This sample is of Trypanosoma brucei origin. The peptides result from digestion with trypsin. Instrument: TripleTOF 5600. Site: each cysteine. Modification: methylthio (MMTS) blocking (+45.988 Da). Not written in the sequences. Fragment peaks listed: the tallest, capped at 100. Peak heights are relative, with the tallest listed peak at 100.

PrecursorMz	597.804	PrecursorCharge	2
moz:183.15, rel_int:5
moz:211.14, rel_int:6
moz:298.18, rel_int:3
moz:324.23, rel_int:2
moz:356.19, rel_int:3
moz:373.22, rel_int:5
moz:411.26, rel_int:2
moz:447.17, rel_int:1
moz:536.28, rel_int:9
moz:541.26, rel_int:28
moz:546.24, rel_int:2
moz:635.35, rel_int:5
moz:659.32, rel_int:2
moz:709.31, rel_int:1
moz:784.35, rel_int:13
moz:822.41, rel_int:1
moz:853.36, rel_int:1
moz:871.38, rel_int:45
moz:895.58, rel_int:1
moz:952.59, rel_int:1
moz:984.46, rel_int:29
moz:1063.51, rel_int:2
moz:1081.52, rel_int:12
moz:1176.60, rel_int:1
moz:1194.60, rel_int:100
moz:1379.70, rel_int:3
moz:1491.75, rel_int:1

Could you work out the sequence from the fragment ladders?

The precursor sits at m/z 597.804 with charge 2+, so the neutral mass is 1193.593 Da.

y ions read from the C-terminal end; the starting point is water plus a proton (19.018):
y 373.22: +354.20 = residues left unassigned
y 536.28: +163.06 = Y
y 635.35: +99.07 = V
y 784.35: +149.00 = C(+45.99)
y 871.38: +87.03 = S
y 984.46: +113.08 = L/I
y 1081.52: +97.06 = P
What remains between the final y ion and the whole peptide (MH+)? 113.08 = L/I

For the b series, read from the N-terminus and start from a proton (1.007):
b2 211.14: +210.13 = perhaps L/I + P (order unknown)
b3 324.23: +113.09 = L/I
b4 411.26: +87.03 = S
b6 659.32: +248.06 = perhaps C(+45.99) + V (order unknown)

These singly charged ions give only part of the sequence: LPLSCVY{354.20}. Any L could be I.

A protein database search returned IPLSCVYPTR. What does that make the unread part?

- PTR: calculated 354.202, observed 354.20
Whole peptide: calculated 1193.594 Da, measured 1193.593.

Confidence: 0.99
Ions assigned: 183.15 (a2) | 211.14 (b2) | 298.18 (int(PLS)) | 324.23 (b3) | 356.19 (y3-NH3) | 373.22 (y3) | 411.26 (b4) | 447.17 (int(PLSC)) | 536.28 (y4) | 541.26 (y9(2+)) | 546.24 (int(PLSCV)) | 635.35 (y5) | 659.32 (b6) | 709.31 (int(PLSCVY)) | 784.35 (y6) | 853.36 (y7-H2O) | 871.38 (y7) | 984.46 (y8) | 1063.51 (y9-H2O) | 1081.52 (y9) | 1194.60 (precursor)